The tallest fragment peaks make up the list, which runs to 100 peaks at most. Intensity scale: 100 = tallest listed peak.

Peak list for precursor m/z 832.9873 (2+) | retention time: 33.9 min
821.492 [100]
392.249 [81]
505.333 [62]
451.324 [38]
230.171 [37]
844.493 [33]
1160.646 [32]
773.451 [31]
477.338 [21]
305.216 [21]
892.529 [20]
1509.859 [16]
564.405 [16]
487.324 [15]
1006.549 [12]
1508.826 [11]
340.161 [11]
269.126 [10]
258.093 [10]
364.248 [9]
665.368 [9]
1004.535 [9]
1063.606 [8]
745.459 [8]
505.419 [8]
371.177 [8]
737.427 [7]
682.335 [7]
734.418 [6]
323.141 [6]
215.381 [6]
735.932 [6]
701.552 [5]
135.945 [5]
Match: [TMTpro]-SLPGNAPC[Carbamidomethyl]LK[TMTpro] - near certain, 99%
PTMs: a TMTpro tag on the N-terminus, carbamidomethylation on C8 and a TMTpro tag on K10; Molecular formula: C61[13C]14H127N15[15N]4O20S; Calculated mass: 1663.9577 Da; Mass error: +1.4 ppm; Matched intensity: 76%; Bonds covered: 6 of 9; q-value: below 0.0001; Protein match: AMP deaminase 2 (Ampd2, Q9DBT5); Residues: 45-54; Neutral mass: 1663.960 Da; Residues the ladder does not order: P3-N5, P7-C8
Fragment matches:
ion	m/z
internal PC[Carbamidomethyl]	258.093
internal PGN	269.126
whole tag	305.216
internal PGNA	340.161
internal PC[Carbamidomethyl]L	371.177
b1	392.249
y1	451.324
a2	477.338
b2-18	487.324
b2	505.333
y2	564.405
a5	745.459
b5	773.451
y4	821.492
b6	844.493
y5	892.529
y8	1160.646

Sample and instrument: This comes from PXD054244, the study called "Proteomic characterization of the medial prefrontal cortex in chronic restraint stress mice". Organism(s): Mus musculus. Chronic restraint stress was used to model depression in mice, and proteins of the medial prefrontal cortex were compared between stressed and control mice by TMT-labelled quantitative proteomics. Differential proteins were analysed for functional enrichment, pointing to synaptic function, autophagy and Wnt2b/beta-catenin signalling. Sample conditions: material: medial prefrontal cortex. Proteins were subjected to digestion with trypsin. Spectra were acquired on Orbitrap Fusion Lumos.